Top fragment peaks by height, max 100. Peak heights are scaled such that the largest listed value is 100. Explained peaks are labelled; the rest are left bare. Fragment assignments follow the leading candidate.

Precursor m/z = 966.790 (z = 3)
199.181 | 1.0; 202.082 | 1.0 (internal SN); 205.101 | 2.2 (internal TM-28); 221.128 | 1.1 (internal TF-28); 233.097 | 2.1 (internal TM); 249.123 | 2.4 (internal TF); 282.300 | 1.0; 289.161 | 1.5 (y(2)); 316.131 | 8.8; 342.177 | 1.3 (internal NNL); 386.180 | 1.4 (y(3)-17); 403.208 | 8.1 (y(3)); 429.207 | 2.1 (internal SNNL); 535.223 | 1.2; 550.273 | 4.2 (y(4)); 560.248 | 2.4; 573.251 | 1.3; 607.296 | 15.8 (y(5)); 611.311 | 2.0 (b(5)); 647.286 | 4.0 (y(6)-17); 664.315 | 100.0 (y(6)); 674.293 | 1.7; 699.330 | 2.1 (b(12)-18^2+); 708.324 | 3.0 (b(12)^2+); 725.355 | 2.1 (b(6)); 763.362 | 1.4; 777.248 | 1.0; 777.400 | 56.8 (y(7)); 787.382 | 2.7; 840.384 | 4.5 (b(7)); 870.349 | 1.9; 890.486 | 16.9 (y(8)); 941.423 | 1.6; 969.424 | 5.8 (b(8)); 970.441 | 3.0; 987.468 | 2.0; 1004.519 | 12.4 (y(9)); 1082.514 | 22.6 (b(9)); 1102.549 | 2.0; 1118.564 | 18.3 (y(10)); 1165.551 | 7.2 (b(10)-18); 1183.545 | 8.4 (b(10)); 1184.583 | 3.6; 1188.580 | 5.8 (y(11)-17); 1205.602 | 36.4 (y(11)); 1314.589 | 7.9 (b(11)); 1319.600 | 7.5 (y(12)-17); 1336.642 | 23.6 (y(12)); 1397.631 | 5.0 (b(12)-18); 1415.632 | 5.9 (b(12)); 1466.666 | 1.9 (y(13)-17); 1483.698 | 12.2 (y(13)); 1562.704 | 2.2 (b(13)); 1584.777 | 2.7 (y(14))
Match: VGYKYNDELTMTFMSNNLIGGFNNR 99%
Monoisotopic mass: 2897.3476 Da; Bonds covered: 19 of 24; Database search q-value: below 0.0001; Protein's organism: Sordaria macrospora

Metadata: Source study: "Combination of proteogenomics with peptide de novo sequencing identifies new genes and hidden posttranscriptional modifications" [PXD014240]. Sample origin: Sordaria macrospora. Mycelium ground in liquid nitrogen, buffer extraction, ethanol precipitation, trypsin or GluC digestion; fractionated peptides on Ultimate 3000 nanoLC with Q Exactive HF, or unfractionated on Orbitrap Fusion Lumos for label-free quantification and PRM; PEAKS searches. Sample details: strain: R19027 (wild type); genotype: wild type; genome: PRJNA391581; material: mycelium; time: 7 days; medium: BMM liquid medium; method: trypsin digestion, pH 8. enzyme=trypsin.